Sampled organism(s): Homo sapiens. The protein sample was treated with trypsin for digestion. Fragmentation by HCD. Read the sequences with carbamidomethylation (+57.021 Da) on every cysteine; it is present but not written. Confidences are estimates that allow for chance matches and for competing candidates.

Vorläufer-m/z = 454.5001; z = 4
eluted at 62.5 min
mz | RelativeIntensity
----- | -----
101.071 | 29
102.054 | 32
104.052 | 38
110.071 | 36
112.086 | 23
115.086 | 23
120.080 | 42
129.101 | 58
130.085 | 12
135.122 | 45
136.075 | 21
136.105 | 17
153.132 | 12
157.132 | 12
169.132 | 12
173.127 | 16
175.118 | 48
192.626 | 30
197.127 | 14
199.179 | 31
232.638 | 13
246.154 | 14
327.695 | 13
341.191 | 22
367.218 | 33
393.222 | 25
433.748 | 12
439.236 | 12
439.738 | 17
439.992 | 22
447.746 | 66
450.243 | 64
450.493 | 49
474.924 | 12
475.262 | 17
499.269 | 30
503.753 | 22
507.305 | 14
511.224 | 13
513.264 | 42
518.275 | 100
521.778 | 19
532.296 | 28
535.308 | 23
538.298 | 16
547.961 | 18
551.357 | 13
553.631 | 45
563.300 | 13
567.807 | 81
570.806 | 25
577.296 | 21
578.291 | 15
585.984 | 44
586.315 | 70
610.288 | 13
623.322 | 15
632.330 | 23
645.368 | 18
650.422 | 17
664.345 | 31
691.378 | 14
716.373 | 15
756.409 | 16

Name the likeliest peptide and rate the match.
RARPAEVGGMQLRFAR
P(correct): 0.99

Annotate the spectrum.
  175.118 y1
  246.154 y2
  393.222 y3
  518.275 y9^2
  567.807 y10^2
  632.330 y11^2
  716.373 y13^2
  553.631 y15^3
  192.626 b3^2
  341.191 b6^2
  447.746 b9^2
  513.264 b10^2
  577.296 b11^2
  474.924 b13^3
  532.296 y4-NH3
  623.322 y11-H2O^2
  367.218 b3-NH3
  232.638 b4-NH3^2
  535.308 b5-NH3
  664.345 b6-NH3
  439.236 b9-NH3^2
  450.243 p-NH3^4
  101.071 immonium Q
  102.054 immonium E
  104.052 immonium M
  112.086 immonium R-NH3
  120.080 immonium F
  450.493 p-NH3^4 iso1
  475.262 b13^3 iso1

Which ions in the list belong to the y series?
y1, y2, y3, y9, y10, y11, y13 and y15.

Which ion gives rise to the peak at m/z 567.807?
m/z 567.807 is identified as y10^2, representing the last 10 residues (VGGMQLRFAR), charge 2+.

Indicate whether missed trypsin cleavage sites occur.
Yes: after R1 and R13 (2 in all).

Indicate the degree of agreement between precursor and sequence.
The deviation from the calculated m/z of 454.5034 is -7.3 ppm.